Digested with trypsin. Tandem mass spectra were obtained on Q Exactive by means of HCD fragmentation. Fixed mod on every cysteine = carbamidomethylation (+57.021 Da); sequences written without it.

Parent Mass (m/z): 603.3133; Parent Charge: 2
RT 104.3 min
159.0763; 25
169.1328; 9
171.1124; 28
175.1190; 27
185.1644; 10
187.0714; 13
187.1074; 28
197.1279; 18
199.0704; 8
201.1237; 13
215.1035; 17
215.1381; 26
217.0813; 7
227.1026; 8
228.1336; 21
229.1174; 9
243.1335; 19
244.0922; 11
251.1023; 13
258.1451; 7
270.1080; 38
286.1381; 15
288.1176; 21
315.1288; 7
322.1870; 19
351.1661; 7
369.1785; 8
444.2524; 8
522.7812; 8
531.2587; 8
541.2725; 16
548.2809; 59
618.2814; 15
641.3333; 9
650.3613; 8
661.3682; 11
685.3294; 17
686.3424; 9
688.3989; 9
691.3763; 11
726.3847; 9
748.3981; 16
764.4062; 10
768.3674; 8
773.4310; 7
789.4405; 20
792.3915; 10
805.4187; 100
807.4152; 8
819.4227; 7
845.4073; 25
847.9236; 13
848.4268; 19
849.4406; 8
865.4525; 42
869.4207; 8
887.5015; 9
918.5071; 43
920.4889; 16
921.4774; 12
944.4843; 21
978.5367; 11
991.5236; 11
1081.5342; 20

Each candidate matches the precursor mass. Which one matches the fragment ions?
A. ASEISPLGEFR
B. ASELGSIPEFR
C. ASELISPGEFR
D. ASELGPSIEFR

Candidate B: ASELGSIPEFR.

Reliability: almost certain
Ion assignments: 159.0763 [b2] | 175.1190 [y1] | 258.1451 [int. LGS] | 270.1080 [b3-H2O] | 288.1176 [b3] | 322.1870 [y2] | 531.2587 [y4-NH3] | 548.2809 [y4] | 661.3682 [y5] | 748.3981 [y6] | 805.4187 [y7] | 918.5071 [y8]